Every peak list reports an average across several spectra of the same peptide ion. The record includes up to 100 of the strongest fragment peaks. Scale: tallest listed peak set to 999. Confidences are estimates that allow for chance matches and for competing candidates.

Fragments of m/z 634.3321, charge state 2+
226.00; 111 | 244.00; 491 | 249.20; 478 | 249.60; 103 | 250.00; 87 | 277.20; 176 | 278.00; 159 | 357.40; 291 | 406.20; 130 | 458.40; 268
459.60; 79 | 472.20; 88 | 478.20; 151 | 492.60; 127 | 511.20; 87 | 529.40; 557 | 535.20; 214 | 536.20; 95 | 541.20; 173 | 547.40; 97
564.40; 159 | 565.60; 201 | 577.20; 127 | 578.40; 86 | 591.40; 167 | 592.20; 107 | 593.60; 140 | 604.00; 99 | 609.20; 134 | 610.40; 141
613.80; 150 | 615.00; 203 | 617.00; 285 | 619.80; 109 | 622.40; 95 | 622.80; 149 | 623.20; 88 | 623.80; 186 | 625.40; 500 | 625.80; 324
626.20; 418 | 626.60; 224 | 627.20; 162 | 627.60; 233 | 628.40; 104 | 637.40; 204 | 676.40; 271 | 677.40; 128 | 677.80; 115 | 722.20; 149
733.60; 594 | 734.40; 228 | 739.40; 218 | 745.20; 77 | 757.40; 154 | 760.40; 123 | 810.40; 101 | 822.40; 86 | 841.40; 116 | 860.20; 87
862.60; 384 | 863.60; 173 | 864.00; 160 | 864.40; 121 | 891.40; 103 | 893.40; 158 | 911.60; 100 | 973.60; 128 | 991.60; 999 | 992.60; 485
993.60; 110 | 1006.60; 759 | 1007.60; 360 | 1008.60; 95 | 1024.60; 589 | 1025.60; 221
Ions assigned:
* 244.00 = y2
* 357.40 = y3
* 458.40 = y4
* 529.40 = y5
* 676.40 = y6
* 733.60 = y7
* 862.60 = y8
* 991.60 = y9
* 277.20 = b2
* 406.20 = b3
* 535.20 = b4
* 739.40 = b6
* 810.40 = b7
* 911.60 = b8
* 1024.60 = b9
* 893.40 = b8-H2O
* 1006.60 = b9-H2O
* 249.20 = a2
* 625.40 = prec-H2O 2+
* 536.20 = b4 13C
* 677.40 = y6 13C
* 734.40 = y7 13C
* 863.60 = y8 13C
* 992.60 = y9 13C
* 1007.60 = b9-H2O 13C
* 1025.60 = b9 13C
Proposed sequence: LYEEGFATIPK (99%)
Formula: C60H90N12O18
Intensity explained: 56%
Bonds covered: 8 of 10

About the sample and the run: Organism(s): Danio rerio. Spectra were acquired by CID fragmentation. The fragment scans are low resolution (about ±0.5 m/z).